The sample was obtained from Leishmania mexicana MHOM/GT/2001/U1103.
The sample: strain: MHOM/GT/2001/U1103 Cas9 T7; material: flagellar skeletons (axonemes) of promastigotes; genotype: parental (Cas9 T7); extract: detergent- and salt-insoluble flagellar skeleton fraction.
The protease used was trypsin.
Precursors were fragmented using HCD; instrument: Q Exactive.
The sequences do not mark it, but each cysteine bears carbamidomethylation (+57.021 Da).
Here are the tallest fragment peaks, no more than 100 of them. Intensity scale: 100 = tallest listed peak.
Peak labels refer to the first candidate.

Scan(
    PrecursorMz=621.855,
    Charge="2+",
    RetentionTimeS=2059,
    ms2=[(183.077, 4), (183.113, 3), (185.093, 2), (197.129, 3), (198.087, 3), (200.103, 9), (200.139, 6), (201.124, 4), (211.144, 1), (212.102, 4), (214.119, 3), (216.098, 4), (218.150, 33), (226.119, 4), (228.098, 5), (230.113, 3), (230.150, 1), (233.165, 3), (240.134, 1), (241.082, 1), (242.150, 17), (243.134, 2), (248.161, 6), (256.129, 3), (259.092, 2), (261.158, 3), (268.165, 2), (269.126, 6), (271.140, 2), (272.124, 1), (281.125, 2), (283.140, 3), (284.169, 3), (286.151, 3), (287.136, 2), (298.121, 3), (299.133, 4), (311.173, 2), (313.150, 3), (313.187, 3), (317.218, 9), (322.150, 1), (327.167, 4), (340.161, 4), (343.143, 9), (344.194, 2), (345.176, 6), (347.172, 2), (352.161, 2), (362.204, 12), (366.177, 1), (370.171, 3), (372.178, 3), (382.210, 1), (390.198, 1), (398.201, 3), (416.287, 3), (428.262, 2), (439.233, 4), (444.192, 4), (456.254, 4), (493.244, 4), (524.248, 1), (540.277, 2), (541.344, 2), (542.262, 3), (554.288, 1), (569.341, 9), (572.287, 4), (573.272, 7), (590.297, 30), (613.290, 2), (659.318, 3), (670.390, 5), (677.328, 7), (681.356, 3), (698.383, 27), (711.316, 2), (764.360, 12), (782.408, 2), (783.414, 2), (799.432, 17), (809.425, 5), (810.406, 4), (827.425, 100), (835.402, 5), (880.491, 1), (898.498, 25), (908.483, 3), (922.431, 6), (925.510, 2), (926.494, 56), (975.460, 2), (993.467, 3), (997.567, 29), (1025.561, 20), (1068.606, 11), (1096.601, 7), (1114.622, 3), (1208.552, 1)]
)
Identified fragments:
218.150	y2
317.218	y3
416.287	y4
286.151	b2
456.254	b4
569.341	b5
698.383	b6
827.425	b7
926.494	b8
1025.561	b9
1096.601	b10
200.139	y2-H2O
201.124	y2-NH3
269.126	b2-NH3
340.161	b3-NH3
439.233	b4-NH3
681.356	b6-NH3
810.406	b7-NH3
908.483	b8-H2O
428.262	a4
541.344	a5
670.390	a6
799.432	a7
898.498	a8
997.567	a9
1068.606	a10
241.082	internal EE-H2O
243.134	internal LE
259.092	internal EE
372.178	internal LEE
Possible peptides:
1) ERAVLEEVVAK	almost certain, 98%
Mods: none
Elemental formula: C54H95N15O18
Monoisotopic mass: 1241.6980 Da
Explained intensity: 59%
Cleavages seen: 8 of 10
From protein: Cilia- and flagella-associated protein 58 central coiled coil domain-containing protein (LMXM_03_0320, E9AJR6)
Position in protein: 397-407
Species: Leishmania mexicana
Precursor neutral mass: 1241.695 Da
Order taken from the database: E1-R2, A3-V4
Probable second peptide in the scan: GIAAASSVGSAASASSPMNTK, 3+, precursor 622.31. Ions: b3 242.150, y2 248.161, b4 313.187, y3 362.204, y4 493.244, y5 590.297, y6 677.328, y7 764.360, y8 835.402, y9 922.431, y10 993.467, y13 1208.552